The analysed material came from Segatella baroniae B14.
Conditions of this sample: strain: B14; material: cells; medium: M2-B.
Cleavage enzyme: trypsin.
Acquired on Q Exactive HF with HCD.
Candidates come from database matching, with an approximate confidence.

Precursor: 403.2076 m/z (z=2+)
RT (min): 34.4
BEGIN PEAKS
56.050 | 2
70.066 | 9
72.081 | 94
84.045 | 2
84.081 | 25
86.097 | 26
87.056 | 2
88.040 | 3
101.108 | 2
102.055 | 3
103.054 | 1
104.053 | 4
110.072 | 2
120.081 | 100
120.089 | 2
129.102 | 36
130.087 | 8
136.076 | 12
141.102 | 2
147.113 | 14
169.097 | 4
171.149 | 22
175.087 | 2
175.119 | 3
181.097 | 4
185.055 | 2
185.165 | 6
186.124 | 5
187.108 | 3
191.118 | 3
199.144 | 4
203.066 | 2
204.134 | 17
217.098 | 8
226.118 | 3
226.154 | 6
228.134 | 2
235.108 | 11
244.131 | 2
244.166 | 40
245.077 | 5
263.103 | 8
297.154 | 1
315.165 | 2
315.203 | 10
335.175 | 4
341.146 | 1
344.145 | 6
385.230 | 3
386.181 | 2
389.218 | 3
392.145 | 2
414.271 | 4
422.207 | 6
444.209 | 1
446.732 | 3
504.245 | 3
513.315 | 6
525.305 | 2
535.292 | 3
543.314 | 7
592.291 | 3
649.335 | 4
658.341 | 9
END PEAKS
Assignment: FDEVAPK, probability 99%
PTMs: none; Calculated monoisotopic mass: 804.4018 Da; Intensity explained: 69%; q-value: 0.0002; Observed mass: 804.401 Da
Labelled peaks:
Imm-P 70.066
Imm-V 72.081
Imm-E-H2O 84.045
Imm-K-NH3 84.081
Imm-D 88.040
Imm-K 101.108
Imm-E 102.055
Imm-F 120.081
y1-H2O 129.102
y1-NH3 130.087
int. AP-CO 141.102
y1 147.113
int. AP 169.097
y2-H2O 226.154
a2 235.108
y2 244.166
int. DE 245.077
b2 263.103
y3 315.203
int. DEV 344.145
b3 392.145
y4 414.271
y5-H2O 525.305
y5 543.314
y6 658.341